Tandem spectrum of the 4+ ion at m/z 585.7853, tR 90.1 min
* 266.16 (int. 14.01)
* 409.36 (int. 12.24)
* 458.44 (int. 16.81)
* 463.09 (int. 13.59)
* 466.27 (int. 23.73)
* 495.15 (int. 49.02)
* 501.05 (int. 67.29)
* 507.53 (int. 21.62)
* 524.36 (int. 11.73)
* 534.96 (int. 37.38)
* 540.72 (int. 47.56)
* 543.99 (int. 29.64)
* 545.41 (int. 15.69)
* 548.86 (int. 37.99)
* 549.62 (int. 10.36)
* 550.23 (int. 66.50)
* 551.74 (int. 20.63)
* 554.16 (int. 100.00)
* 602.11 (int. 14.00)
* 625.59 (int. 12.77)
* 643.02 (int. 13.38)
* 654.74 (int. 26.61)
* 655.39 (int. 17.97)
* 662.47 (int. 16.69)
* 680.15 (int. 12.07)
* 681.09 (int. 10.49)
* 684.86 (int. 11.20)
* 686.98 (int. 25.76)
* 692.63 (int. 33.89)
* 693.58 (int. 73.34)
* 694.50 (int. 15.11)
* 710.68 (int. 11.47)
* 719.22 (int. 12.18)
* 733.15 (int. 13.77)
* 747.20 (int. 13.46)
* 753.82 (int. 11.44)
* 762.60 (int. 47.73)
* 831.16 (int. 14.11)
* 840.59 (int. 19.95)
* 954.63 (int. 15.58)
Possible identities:
  AGHLTSIHSSEEHNFINSFGR 0.99
Chemical formula: C101H150N32O33 | Protein match: Neurocan core protein (NCAN, F1N2Y8) | Protein's organism: Bos taurus | Stretches of unproven order: A1-H3, L4-I7, S10-E12, I16-N17, S18-R21
Annotation: 266.16 (b3); 409.36 (b8(2+)); 466.27 (y4); 501.05 (b14(3+)); 550.23 (b15(3+)); 625.59 (b12(2+)); 662.47 (b7-H2O); 692.63 (y18(3+)); 693.58 (y6); 694.50 (y6 M+1); 719.22 (y12(2+)); 762.60 (y13(2+)); 831.16 (y14(2+)); 840.59 (y7); 954.63 (y8)

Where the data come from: Sample species: Bos taurus. Sample conditions: material: brain cortex; health: healthy; treatment: aged (16-24 years). The proteins had been digested by trypsin. Acquisition details: instrument LTQ Orbitrap, fragmentation CID. Low-resolution MS/MS; allow 0.5 m/z on fragment masses.